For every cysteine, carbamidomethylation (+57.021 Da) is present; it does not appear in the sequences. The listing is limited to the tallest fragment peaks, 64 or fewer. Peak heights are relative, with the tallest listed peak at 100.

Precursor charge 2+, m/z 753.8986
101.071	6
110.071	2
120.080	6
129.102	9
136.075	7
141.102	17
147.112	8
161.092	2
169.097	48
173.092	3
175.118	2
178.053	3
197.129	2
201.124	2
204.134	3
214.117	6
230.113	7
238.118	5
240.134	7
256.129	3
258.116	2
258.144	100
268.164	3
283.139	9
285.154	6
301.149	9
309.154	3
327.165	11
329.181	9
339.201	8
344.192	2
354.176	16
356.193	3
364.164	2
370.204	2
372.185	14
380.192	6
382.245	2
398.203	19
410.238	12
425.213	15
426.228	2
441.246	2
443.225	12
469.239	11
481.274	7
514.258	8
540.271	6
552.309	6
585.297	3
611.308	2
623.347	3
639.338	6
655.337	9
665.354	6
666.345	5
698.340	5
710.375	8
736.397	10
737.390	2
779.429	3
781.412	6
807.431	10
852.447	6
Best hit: SAAAAAPVAAAPSAAAPAA
Confidence: firm
Theoretical neutral mass: 1505.7838 Da | Error: -0.8 ppm | Matched intensity: 71% | Backbone bonds with an ion: 12 of 18 | Source protein: Large ribosomal subunit protein uL10 (rplp0, P22685) | Organism: Dictyostelium discoideum | Peptide ends: one end was not made by the enzyme | Residues the ladder does not order: S1-A3, P12-A15
What each peak is: 161.09 is y2, 258.14 is y3, 329.18 is y4, 655.34 is y8, 230.11 is b3, 301.15 is b4, 372.19 is b5, 443.23 is b6, 540.27 is b7, 639.34 is b8, 710.38 is b9, 781.41 is b10, 852.45 is b11, 240.13 is y3-18, 283.14 is b4-18, 354.18 is b5-18, 425.21 is b6-18, 344.19 is a5, 141.10 is internal AP-28, 169.10 is internal AP, 197.13 is internal PV, 214.12 is internal AAA, 238.12 is internal APS-18, 256.13 is internal APS, 268.16 is internal APV, 285.15 is internal AAAA, 327.17 is internal AAPS, 339.20 is internal AAPV, 398.20 is internal PSAAA, 410.24 is internal PVAAA

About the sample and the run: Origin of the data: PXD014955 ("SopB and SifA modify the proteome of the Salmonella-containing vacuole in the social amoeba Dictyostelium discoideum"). The study's record names Dictyostelium discoideum and Salmonella enterica subsp. enterica serovar Typhimurium str. 14028S. Proteins were subjected to digestion with trypsin. The spectra come from Q Exactive, and fragmentation was by HCD.